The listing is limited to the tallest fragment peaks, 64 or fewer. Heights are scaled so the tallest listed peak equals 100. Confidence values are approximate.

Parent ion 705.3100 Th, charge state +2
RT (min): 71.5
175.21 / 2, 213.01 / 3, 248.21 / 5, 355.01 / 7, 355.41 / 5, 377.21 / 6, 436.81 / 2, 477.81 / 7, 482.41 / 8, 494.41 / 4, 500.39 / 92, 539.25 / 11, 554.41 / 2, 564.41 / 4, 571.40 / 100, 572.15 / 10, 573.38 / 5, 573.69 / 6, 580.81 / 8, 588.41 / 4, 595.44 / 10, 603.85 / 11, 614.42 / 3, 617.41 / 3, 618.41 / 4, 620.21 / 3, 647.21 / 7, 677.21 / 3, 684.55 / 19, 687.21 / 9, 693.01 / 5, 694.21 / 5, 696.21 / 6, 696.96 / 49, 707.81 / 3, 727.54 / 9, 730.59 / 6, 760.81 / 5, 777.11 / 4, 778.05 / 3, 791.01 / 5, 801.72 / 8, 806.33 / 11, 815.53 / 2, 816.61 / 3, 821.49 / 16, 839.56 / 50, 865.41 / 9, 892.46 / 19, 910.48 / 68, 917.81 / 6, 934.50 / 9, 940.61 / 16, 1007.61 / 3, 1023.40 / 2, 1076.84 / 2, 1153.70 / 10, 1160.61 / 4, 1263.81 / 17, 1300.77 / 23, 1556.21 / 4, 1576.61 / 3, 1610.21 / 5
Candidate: GFEC(+57.02)TMIAPNNR
Match confidence: 99%
Modified residues: carbamidomethylation on C4; Calculated monoisotopic mass: 1408.6228 Da; Share of listed intensity explained: 54%; Backbone bonds with an ion: 8 of 11; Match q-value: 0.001; Protein: Extracellular solute-binding protein, family 5 (dnl_63590, A0A975BEN9)
Peak labels: y1 (175.21); y4-H2O (482.41); b4 (494.41); y4 (500.39); y9^2 (539.25); y5-NH3 (554.41); y5 (571.40); b5 (595.44); y6 (684.55); y7 (815.53); b7-H2O (821.49); b7 (839.56); b8-H2O (892.46); b8 (910.48); b9 (1007.61)

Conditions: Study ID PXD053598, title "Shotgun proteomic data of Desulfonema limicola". Organism: Desulfonema limicola str. Jadebusen. Protease used: trypsin. The spectra were recorded on Bruker Daltonics amaZon series. The fragment scans are low resolution (about ±0.5 m/z).